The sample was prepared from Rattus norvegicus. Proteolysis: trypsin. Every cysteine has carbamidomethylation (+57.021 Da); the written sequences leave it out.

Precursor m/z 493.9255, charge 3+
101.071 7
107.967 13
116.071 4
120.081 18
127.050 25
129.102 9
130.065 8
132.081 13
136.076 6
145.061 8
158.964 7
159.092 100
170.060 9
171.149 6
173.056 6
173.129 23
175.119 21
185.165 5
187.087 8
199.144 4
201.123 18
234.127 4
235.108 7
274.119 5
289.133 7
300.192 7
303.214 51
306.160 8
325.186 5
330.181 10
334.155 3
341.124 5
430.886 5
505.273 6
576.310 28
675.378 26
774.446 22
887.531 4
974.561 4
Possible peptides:
  GDWFSIVVASDKR (99%)
Molecular formula: C67H102N18O20; Calculated mass: 1478.7518 Da; Explained intensity: 72%; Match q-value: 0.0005; Termini: one end was not made by the enzyme
Fragment annotation: [(159.092, "imm. W"), (303.214, "y2"), (576.310, "y5"), (675.378, "y6"), (173.129, "int SI-CO"), (774.446, "y7"), (175.119, "y1"), (120.081, "imm. F"), (201.123, "int SI"), (306.160, "int WF-CO"), (145.061, "a2"), (235.108, "int FS"), (300.192, "int SIV"), (171.149, "int VV-CO"), (505.273, "y4"), (173.056, "b2"), (341.124, "b3-H2O"), (887.531, "y8"), (974.561, "y9"), (199.144, "int VV"), (334.155, "int WF")]